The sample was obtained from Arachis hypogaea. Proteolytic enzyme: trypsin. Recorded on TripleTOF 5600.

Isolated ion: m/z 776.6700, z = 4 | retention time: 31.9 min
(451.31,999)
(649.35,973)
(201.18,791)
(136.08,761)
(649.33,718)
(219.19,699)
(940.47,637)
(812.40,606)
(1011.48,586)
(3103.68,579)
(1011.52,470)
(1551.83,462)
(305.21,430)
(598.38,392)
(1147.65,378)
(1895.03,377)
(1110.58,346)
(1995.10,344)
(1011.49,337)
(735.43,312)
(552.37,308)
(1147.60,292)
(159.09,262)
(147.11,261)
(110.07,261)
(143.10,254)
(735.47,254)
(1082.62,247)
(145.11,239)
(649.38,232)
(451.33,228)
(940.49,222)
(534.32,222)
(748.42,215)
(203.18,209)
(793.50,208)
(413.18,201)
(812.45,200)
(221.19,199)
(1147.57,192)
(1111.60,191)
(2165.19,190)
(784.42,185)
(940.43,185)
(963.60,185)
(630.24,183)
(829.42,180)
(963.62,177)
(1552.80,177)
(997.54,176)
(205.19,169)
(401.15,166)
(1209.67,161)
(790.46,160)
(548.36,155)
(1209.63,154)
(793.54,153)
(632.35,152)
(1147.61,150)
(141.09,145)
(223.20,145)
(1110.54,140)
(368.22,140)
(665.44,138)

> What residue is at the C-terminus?
Lysine, symbol K.

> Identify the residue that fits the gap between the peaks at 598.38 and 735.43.
Here the gap is 137.05, a match for histidine (H) with its residue mass of 137.06.

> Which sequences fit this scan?
[iTRAQ8plex]-TQDYQAVVWEK[iTRAQ8plex]PWEHFK[iTRAQ8plex] (secure)

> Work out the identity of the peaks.
  110.07 imm. H
  136.08 imm. Y
  159.09 imm. W
  368.22 y3++
  413.18 int PWE
  451.31 y1
  534.32 b2
  598.38 y2
  632.35 y9+++
  649.35 b3
  735.43 y3
  748.42 int WEK[iTRAQ8plex]
  790.46 y7++
  812.40 b4
  940.47 b5
  997.54 y10++
  1011.49 b6
  1082.62 y12++
  1110.58 b7
  1111.60 b13-H2O++
  1147.61 y6
  1209.63 b8
  1895.03 y9

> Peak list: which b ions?
b2, b3, b4, b5, b6, b7 and b8.

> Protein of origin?
Cystatin domain-containing protein (Ahy_A04g021117, A0A445DJF9), residues 91 to 107.